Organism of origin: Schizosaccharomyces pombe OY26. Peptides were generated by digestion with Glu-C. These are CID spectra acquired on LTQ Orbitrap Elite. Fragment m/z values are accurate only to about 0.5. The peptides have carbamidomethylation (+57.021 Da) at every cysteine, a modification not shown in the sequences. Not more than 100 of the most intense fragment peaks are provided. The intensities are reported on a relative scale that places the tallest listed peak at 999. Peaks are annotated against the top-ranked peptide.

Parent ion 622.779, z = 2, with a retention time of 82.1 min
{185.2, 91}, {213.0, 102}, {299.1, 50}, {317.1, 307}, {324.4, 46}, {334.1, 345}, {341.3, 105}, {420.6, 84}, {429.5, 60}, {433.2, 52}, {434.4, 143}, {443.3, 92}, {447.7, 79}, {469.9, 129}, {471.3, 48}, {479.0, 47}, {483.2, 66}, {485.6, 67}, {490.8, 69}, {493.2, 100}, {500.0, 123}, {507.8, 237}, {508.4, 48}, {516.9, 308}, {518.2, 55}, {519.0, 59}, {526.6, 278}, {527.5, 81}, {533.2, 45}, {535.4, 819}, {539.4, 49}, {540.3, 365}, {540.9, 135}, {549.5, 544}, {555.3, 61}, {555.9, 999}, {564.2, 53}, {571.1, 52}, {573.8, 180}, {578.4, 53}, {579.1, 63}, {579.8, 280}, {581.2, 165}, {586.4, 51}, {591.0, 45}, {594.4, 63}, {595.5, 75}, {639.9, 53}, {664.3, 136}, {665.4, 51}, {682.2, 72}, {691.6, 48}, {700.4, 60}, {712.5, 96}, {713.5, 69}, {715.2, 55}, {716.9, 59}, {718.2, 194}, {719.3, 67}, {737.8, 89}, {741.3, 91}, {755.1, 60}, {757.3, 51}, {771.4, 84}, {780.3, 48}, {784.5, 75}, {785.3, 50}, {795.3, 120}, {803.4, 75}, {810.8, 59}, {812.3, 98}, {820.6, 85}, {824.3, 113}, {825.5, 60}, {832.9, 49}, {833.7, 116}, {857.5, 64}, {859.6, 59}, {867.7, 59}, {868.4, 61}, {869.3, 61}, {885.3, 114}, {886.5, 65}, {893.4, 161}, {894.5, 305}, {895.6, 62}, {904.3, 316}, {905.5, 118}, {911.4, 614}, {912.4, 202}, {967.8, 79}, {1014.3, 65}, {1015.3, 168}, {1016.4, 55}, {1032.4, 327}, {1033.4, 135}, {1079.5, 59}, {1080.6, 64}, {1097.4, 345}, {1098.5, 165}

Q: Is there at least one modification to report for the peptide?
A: Nope.

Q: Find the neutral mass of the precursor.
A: Multiplying (m/z − 1.00728) by 2 gives a neutral mass of 1243.543 Da.

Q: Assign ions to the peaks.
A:
y2+	334.1
y4+	581.2
y5+	718.2
y6+	904.3
y7+	1032.4
y7++	516.9
b2+	213.0
b3+	341.3
b5+	664.3
b6+	824.3
b7+	911.4
b8+	1097.4
b8++	549.5
y7-H2O++	507.8
b7-H2O+	893.4
b8-H2O+	1079.5
a2+	185.2
b5+ isotope	665.4
y5+ isotope	719.3
b6+ isotope	825.5
y6+ isotope	905.5
b7+ isotope	912.4
y7+ isotope	1033.4
b8+ isotope	1098.5

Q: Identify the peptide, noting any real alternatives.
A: VLQWHCSWE [high, 99%]

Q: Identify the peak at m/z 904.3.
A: The peak at m/z 904.3 comes from y6+, that is, the last 6 residues (WHCSWE), charge 1+.

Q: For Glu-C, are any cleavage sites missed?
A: It has none.

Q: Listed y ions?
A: y2, y4, y5, y6 and y7.